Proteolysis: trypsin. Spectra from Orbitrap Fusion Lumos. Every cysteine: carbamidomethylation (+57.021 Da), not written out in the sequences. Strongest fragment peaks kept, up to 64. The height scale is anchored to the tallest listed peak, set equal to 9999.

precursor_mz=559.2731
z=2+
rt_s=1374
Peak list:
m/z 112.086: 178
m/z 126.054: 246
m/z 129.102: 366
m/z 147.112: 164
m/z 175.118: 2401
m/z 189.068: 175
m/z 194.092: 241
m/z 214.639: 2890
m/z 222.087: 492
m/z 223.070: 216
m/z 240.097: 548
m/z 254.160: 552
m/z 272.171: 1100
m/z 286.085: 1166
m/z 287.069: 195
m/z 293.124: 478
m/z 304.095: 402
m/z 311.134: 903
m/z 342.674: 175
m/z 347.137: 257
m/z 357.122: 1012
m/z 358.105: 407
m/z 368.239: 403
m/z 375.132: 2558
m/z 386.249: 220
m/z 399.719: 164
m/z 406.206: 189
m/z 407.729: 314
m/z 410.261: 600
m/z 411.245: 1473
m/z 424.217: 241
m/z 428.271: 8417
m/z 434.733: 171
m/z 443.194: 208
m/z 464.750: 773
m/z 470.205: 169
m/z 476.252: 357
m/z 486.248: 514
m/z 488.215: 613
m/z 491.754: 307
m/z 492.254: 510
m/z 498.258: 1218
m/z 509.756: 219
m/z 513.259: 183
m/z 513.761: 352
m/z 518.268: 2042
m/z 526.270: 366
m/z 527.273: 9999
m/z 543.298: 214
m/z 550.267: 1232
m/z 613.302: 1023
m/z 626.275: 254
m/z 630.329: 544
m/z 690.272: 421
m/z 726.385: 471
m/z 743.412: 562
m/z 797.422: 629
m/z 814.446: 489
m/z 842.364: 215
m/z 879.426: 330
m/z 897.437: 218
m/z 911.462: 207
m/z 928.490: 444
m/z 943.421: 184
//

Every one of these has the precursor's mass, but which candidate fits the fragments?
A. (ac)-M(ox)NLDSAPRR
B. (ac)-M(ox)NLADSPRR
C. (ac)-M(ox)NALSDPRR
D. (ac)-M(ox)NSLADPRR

The peptide is (ac)-M(ox)NALSDPRR (C). Ion matches (b and y): 9 for A, 11 for B, 14 for C and 10 for D.

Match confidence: 0.90
Peak labels: 112.09 = imm(R-NH3); 175.12 = y(1); 240.10 = b(2)-CH4SO; 254.16 = internal PR; 286.09 = b(2)-H2O; 287.07 = b(2)-NH3; 304.10 = b(2); 311.13 = b(3)-CH4SO; 347.14 = a(3); 357.12 = b(3)-H2O; 358.11 = b(3)-NH3; 375.13 = b(3); 407.73 = y(7)++; 410.26 = y(3)-H2O; 411.25 = y(3)-NH3; 424.22 = b(4)-CH4SO; 428.27 = y(3); 464.75 = y(8)++; 470.21 = b(4)-H2O; 488.22 = b(4); 526.27 = y(4)-NH3; 527.27 = precursor-CH4SO++; 543.30 = y(4); 550.27 = precursor-H2O++; 613.30 = y(5)-NH3; 626.28 = b(6)-CH4SO; 630.33 = y(5); 690.27 = b(6); 726.39 = y(6)-NH3; 743.41 = y(6); 797.42 = y(7)-NH3; 814.45 = y(7); 879.43 = b(8)-CH4SO; 911.46 = y(8)-NH3; 928.49 = y(8); 943.42 = b(8)